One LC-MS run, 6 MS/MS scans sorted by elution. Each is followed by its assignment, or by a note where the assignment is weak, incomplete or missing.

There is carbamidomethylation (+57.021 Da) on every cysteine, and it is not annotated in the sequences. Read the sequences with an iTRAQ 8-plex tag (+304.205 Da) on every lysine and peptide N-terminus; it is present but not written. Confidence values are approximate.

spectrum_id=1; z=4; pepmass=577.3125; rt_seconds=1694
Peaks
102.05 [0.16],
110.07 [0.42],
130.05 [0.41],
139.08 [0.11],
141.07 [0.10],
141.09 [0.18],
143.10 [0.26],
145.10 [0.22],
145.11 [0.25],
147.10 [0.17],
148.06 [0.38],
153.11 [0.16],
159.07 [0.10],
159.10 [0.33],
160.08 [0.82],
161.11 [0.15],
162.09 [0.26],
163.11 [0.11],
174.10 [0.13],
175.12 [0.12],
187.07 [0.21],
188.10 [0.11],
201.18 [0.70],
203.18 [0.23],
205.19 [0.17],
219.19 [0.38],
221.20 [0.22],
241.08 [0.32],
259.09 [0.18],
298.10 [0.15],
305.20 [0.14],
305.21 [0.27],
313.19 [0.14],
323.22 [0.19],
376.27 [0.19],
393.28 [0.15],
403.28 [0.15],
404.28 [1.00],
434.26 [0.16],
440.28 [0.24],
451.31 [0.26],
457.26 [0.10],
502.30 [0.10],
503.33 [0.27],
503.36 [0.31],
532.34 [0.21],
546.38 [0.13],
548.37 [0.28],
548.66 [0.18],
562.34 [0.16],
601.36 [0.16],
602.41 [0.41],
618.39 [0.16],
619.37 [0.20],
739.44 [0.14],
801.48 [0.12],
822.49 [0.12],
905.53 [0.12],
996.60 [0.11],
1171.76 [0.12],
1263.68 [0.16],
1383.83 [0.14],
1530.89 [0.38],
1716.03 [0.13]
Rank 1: VVVHKETELAEEGEE (80%)
Neutral mass: 2305.221 Da
Ion assignments: 102.05 = immonium E, 110.07 = immonium H, 130.05 = y1-H2O, 148.06 = y1, 259.09 = y2-H2O, 404.28 = b1, 503.36 = b2, 548.66 = b9^3+, 602.41 = b3, 822.49 = b9^2+, 1171.76 = b5, 1383.83 = b7-H2O, 1530.89 = b8

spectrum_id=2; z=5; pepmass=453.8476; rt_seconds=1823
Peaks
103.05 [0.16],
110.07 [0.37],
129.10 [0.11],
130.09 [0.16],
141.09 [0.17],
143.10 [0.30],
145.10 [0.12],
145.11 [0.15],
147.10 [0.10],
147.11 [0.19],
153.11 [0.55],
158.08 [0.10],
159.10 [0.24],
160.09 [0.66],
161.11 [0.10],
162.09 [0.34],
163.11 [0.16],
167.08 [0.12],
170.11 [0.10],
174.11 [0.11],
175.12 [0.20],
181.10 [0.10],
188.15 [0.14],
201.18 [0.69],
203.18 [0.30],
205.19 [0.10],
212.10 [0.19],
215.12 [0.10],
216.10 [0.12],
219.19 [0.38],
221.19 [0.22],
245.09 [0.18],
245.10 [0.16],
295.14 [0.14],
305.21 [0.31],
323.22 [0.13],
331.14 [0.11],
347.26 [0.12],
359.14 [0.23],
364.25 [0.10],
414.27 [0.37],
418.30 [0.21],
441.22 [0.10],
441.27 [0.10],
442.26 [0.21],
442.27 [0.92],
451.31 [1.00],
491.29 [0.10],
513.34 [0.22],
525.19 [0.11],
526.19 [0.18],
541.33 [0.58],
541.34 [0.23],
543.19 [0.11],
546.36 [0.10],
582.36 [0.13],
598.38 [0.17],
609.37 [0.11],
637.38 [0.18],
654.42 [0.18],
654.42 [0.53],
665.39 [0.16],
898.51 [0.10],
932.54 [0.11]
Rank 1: HVIPM[+15.9949]NPNTDDLFK (90%)
Neutral mass: 2264.202 Da
Ion assignments: 110.07 = immonium H, 305.21 = tag ion, 359.14 = int PM[+15.9949]N, 414.27 = a1, 442.27 = b1, 451.31 = y1, 513.34 = a2, 541.34 = b2, 598.38 = y2, 654.42 = b3, 898.51 = b5

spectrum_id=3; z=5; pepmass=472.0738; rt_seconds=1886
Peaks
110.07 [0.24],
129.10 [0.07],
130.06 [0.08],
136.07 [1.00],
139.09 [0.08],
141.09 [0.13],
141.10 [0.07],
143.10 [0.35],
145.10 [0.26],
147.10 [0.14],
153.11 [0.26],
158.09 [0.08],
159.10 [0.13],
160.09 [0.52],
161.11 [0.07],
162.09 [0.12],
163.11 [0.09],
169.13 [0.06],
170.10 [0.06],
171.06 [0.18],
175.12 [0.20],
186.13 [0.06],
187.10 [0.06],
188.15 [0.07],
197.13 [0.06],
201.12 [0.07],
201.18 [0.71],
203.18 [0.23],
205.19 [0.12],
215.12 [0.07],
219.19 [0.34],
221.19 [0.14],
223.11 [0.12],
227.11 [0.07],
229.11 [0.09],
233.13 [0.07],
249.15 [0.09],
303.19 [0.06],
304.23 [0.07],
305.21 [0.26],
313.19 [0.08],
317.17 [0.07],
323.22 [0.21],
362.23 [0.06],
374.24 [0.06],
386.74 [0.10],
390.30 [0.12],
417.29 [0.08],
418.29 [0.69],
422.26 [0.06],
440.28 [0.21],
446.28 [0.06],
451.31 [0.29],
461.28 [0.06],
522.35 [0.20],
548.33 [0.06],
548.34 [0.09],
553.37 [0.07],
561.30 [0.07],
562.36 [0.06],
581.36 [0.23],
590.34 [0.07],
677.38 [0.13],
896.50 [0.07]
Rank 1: LYIDSYEKDVAK (90%)
Neutral mass: 2355.333 Da
Ion assignments: 136.07 = immonium Y, 305.21 = tag ion, 390.30 = a1, 418.29 = b1, 451.31 = y1, 522.35 = y2, 581.36 = b2, 677.38 = int EKD, 896.50 = b5

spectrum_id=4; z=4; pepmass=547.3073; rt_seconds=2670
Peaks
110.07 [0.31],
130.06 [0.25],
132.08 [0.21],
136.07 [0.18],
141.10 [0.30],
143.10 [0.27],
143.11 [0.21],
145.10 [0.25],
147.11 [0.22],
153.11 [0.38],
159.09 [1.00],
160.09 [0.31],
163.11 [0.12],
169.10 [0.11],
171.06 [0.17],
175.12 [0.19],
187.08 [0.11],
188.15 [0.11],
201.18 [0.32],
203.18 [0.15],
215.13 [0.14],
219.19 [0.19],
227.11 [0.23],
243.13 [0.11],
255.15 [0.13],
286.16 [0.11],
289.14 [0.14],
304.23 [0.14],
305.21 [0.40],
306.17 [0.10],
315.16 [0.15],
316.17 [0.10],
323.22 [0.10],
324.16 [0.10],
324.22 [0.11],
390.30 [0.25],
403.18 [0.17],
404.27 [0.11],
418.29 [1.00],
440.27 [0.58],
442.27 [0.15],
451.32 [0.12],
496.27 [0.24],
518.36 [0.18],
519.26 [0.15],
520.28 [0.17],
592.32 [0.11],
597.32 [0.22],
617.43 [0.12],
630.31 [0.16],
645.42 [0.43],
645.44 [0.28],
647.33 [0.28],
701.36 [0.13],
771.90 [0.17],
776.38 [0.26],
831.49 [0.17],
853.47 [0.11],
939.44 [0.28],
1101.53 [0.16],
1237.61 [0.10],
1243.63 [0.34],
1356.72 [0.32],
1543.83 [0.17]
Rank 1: LQVWDTAGQERFK (90%)
Neutral mass: 2185.200 Da
Ion assignments: 159.09 = immonium W, 305.21 = tag ion, 390.30 = a1, 418.29 = b1, 442.27 = y4^2+, 451.32 = y1, 518.36 = a2, 617.43 = a3, 645.42 = b3, 831.49 = b4

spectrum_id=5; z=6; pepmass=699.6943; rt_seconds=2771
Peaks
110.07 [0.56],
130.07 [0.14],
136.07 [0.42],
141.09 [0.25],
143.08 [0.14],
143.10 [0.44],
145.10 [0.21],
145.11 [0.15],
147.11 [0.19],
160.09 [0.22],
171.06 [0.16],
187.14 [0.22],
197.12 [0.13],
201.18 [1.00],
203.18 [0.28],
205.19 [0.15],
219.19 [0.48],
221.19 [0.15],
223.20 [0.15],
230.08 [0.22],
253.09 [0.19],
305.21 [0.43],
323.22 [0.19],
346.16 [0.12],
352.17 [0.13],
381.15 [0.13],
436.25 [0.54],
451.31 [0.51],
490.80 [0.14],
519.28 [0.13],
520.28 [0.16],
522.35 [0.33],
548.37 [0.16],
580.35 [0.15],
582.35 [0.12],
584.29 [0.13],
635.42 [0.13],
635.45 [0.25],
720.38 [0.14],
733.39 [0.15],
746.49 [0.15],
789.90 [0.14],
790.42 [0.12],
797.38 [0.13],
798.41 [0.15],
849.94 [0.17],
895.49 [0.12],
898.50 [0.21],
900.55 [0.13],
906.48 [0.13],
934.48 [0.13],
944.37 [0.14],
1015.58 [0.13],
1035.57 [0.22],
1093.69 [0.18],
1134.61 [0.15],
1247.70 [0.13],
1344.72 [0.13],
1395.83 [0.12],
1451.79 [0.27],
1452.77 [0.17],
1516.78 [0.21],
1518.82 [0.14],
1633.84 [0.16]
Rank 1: MM[+15.9949]VDKDGDVTITNDGATILSMMDVDHQIAK (85%); alternatively M[+15.9949]MVDKDGDVTITNDGATILSMMDVDHQIAK (5%)
Neutral mass: 4192.122 Da
Ion assignments for the leading candidate: 110.07 = immonium H, 305.21 = tag ion, 381.15 = int DHQ, 436.25 = b1, 451.31 = y1, 522.35 = y2, 635.45 = y3, 720.38 = int DKDG, 746.49 = y4-NH3, 789.90 = y11^2+, 797.38 = b4, 849.94 = b10-H2O^2+, 900.55 = y5, 906.48 = b11-H2O^2+, 1015.58 = y6, 1344.72 = b6, 1516.78 = b8

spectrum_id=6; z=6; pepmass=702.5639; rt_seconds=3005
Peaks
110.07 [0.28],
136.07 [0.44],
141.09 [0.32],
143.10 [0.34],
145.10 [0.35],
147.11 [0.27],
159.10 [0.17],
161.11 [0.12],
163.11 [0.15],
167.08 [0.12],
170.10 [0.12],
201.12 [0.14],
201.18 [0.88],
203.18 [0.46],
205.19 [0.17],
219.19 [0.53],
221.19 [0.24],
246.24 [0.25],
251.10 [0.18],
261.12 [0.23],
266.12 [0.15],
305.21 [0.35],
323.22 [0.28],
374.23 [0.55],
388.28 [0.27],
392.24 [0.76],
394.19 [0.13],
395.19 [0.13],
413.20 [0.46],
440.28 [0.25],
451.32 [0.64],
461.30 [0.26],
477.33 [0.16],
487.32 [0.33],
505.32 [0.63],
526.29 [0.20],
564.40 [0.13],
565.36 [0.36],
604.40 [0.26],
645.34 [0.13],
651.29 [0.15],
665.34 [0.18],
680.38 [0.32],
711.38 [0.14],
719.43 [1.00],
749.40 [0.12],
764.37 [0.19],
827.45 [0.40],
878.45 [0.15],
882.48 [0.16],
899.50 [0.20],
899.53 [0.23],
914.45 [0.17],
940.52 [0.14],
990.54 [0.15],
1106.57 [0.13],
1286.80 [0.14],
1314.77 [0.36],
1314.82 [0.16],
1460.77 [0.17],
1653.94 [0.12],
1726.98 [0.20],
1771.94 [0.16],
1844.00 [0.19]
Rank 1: SIVDYKPSLDLLEQQHQLIQEALIFDNK (90%)
Neutral mass: 4209.340 Da
Ion assignments: 110.07 = immonium H, 136.07 = immonium Y, 305.21 = tag ion, 392.24 = b1, 413.20 = int PSLD, 451.32 = y1, 477.33 = a2, 487.32 = b2-H2O, 505.32 = b2, 565.36 = y2, 604.40 = b3, 680.38 = y3, 719.43 = b4, 827.45 = y4, 882.48 = b5, 940.52 = y5, 1314.77 = b6, 1726.98 = b10

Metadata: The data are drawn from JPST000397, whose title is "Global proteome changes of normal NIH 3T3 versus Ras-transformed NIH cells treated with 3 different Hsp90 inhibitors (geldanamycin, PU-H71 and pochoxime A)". The specimen is from Mus musculus. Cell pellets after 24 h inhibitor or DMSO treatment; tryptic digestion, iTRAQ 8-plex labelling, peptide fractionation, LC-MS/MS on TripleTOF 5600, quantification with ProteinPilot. Recorded for this sample: material: cultured fibroblast cells; time: 24 h treatment; medium: DMEM with 10% fetal bovine serum; mixed in run: normal NIH-3T3 and Ras-transformed NIH-3T3 cells treated with vehicle (DMSO), geldanamycin, PU-H71 or pochoxime A. Peptides were generated by digestion with trypsin. Mass spectrometer used: TripleTOF 5600.